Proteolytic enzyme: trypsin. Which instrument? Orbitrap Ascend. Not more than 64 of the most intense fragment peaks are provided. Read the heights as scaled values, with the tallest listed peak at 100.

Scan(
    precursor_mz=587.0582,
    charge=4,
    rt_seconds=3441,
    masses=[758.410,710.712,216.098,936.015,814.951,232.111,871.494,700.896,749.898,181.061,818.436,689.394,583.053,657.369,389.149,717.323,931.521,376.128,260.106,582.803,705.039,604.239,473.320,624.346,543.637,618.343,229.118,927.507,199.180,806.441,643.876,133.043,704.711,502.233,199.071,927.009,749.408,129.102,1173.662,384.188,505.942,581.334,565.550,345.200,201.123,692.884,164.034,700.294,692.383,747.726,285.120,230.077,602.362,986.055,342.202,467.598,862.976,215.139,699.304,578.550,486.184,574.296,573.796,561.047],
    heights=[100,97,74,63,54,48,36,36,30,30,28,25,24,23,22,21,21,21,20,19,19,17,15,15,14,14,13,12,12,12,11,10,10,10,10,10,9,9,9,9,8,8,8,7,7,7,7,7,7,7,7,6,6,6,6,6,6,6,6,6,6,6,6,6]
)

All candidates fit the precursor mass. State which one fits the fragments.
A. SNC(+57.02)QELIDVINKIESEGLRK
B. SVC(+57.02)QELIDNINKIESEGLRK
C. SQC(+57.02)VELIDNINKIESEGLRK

C
The b and y ions that match come to 8 for A, 20 for B and 24 for C.

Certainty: 99%
Identified fragments: 473.320 = y(4) | 602.362 = y(5) | 689.394 = y(6) | 345.200 = y(6) 2+ | 818.436 = y(7) | 931.521 = y(8) | 1173.662 = y(10) | 643.876 = y(11) 2+ | 700.896 = y(12) 2+ | 467.598 = y(12) 3+ | 758.410 = y(13) 2+ | 505.942 = y(13) 3+ | 814.951 = y(14) 2+ | 543.637 = y(14) 3+ | 871.494 = y(15) 2+ | 581.334 = y(15) 3+ | 936.015 = y(16) 2+ | 624.346 = y(16) 3+ | 657.369 = y(17) 3+ | 710.712 = y(18) 3+ | 216.098 = b(2) | 376.128 = b(3) | 604.239 = b(5) | 717.323 = b(6) | 129.102 = y(1)-H2O | 692.383 = y(12)-NH3 2+ | 749.408 = y(13)-H2O 2+ | 749.898 = y(13)-NH3 2+ | 806.441 = y(14)-NH3 2+ | 862.976 = y(15)-NH3 2+ | 927.009 = y(16)-H2O 2+ | 927.507 = y(16)-NH3 2+ | 199.071 = b(2)-NH3 | 700.294 = b(6)-NH3 | 582.803 = precursor-NH3 4+ | 201.123 = internal VE-CO | 229.118 = internal VE | 230.077 = internal DN | 232.111 = internal C(+57.02)V-CO | 260.106 = internal C(+57.02)V | 342.202 = internal VEL | 389.149 = internal C(+57.02)VE | 502.233 = internal C(+57.02)VEL | 133.043 = C(cam) immonium | 583.053 = precursor-NH3 4+ 13C | 692.884 = y(12)-NH3 2+ 13C